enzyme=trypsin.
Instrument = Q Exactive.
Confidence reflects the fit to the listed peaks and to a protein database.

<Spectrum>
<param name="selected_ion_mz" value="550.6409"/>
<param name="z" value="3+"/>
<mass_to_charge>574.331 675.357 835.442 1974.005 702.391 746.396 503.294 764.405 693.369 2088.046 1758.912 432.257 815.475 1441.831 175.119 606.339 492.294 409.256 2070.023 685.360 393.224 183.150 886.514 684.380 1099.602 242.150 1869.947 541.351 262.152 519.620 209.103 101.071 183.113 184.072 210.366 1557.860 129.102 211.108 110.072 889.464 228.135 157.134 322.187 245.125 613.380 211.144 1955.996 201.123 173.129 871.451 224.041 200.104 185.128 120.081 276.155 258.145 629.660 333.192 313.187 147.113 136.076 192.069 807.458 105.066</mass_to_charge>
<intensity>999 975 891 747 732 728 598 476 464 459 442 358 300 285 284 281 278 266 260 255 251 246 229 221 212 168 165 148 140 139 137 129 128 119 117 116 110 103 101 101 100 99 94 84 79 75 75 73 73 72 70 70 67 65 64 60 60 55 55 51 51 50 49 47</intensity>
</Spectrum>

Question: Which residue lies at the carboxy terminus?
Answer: R, arginine.

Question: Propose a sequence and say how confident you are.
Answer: {"HAIAVNSAALQAAGISR": 0.99}

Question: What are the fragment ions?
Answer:
ion	m/z
y1	175.119
y2	262.152
y4	432.257
y5	503.294
y6	574.331
y7	702.391
y8	815.475
y9	886.514
b2	209.103
b3	322.187
b4	393.224
b5	492.294
b6	606.339
b7	693.369
b8	764.405
b9	835.442
y2-NH3	245.125
y7-H2O	684.380
y7-NH3	685.360
b7-H2O	675.357
b8-H2O	746.396
int(AI-CO)	157.134
int(IS-CO)	173.129
int(IS-H2O)	183.113
int(AI)	185.128
int(QA)	200.104
int(IS)	201.123
int(LQ)	242.150
int(GIS)	258.145
int(ALQ)	313.187
immonium Q	101.071
immonium H	110.072

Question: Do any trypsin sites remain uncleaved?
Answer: None present.

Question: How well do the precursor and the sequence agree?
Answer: The expected m/z is 550.6409, making the error 0.0 ppm.